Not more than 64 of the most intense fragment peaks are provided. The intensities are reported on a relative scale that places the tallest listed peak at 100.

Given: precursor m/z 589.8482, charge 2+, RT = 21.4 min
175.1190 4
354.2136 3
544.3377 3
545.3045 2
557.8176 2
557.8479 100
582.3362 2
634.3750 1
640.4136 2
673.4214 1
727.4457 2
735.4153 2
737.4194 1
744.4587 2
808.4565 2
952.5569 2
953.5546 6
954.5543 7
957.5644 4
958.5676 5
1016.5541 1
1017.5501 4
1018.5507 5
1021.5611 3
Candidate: [TMTpro]-M[Oxidation]SVVAPVR [very likely, 90%]
Mods: a TMTpro tag on the N-terminus and oxidation on M1
Molecular formula: C45[13C]7H92N12[15N]2O14S
Calculated mass: 1177.6814 Da
Intensity explained: 70%
Backbone bonds with an ion: 5 of 7
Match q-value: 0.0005
Protein match: Reticulon-4 (Rtn4, Q99P72)
Residues: 357-364
Taxon: Mus musculus
Observed mass: 1177.682 Da
Order taken from the database: P6-V7
Annotated peaks:
175.1190 4 y1
354.2136 3 y3-NH3
544.3377 3 ?
545.3045 2 ?
557.8176 2 ?
557.8479 100 p-CH4SO++
582.3362 2 ?
634.3750 1 ?
640.4136 2 y6
673.4214 1 b4-CH4SO
727.4457 2 y7
735.4153 2 ?
737.4194 1 b4
744.4587 2 b5-CH4SO
808.4565 2 b5
952.5569 2 ?
953.5546 6 ?
954.5543 7 ?
957.5644 4 ?
958.5676 5 ?
1016.5541 1 ?
1017.5501 4 ?
1018.5507 5 ?
1021.5611 3 ?

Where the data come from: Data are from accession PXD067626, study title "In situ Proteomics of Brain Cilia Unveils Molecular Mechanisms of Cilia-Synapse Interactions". Taxonomy: Mus musculus. Recorded for this sample: extract: streptavidin-enriched biotinylated proteins; fraction: fraction 9. Proteins were subjected to digestion with trypsin. Dissociation method: HCD.